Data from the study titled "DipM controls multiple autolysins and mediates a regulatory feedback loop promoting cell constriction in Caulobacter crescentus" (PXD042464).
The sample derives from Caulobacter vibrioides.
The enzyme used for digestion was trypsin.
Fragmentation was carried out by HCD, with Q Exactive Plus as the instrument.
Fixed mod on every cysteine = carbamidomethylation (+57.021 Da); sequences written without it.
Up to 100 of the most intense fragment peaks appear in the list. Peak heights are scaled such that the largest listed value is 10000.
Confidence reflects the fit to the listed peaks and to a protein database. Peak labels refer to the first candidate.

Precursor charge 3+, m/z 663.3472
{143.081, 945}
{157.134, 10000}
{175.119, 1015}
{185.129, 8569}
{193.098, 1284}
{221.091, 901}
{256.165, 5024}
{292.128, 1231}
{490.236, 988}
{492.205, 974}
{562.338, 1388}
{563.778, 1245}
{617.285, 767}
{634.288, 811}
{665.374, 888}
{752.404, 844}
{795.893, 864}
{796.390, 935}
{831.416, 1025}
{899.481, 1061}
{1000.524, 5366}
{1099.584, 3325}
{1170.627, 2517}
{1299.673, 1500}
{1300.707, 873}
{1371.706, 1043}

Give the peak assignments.
665.374 (y5), 752.404 (y6 +S), 899.481 (y7 +F), 1000.524 (y8 +T), 1099.584 (y9 +V), 1170.627 (y10 +A), 1299.673 (y11 +E), 795.893 (y14++ +GYA), 831.416 (y15++ +A), 185.129 (b2 +AL), 256.165 (b3 +A), 157.134 (a2), 143.081 (internal-AA), 193.098 (internal-GY-CO), 221.091 (internal-GY), 292.128 (internal-AGY), 796.390 (y14++ iso1)

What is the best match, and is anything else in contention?
1. ALAAAGYAEAVTFSFTNRK | confident